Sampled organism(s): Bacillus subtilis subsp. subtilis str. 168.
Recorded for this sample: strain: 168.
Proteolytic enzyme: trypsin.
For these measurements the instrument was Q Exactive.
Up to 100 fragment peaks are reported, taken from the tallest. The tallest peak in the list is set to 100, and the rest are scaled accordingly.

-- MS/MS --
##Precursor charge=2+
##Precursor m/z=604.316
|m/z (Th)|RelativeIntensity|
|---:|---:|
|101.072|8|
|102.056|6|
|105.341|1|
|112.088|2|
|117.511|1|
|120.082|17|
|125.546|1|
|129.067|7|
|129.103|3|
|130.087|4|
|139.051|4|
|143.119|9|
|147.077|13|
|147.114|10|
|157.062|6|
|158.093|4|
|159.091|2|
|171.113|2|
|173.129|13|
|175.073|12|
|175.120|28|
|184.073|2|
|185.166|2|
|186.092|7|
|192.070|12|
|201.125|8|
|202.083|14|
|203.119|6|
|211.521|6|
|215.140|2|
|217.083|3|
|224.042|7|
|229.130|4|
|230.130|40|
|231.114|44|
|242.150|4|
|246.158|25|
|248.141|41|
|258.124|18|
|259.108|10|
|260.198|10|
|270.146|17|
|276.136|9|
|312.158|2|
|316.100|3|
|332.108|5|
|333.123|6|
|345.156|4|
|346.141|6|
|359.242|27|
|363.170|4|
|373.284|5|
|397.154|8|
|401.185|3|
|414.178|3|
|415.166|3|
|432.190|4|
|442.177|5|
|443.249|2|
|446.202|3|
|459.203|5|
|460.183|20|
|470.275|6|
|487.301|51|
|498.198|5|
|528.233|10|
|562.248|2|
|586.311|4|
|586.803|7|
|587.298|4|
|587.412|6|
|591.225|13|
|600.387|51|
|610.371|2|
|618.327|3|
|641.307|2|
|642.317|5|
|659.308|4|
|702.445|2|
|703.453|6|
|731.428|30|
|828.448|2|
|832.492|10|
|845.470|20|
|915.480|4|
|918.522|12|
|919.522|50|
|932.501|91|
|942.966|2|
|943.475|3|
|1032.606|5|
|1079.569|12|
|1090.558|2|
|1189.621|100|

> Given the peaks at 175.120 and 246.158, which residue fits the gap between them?
Gap 71.038: alanine (A), residue mass 71.037.

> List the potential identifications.
- QFSNMLQLAR (confidence 99%)

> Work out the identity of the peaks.
- a1, 101.072
- imm R-NH3, 112.088
- imm F, 120.082
- y1-NH3, 158.093
- y1, 175.120
- int SN-H2O, 184.073
- int SN, 202.083
- y2-NH3, 229.130
- int LQ, 242.150
- y2, 246.158
- a2, 248.141
- b2-H2O, 258.124
- b2-NH3, 259.108
- b2, 276.136
- int SNM, 333.123
- b3-H2O, 345.156
- b3-NH3, 346.141
- y3, 359.242
- b3, 363.170
- b4-H2O, 459.203
- b4-NH3, 460.183
- y4-NH3, 470.275
- y4, 487.301
- b5-NH3, 591.225
- y5, 600.387
- y6, 731.428
- y7-NH3, 828.448
- y7, 845.470
- y8-NH3, 915.480
- y8, 932.501
- y9, 1079.569

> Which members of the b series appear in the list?
b2 and b3.

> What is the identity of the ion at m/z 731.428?
The ion observed at m/z 731.428 is y6. It represents the last 6 residues (MLQLAR), charge 1+.

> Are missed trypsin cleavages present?
None.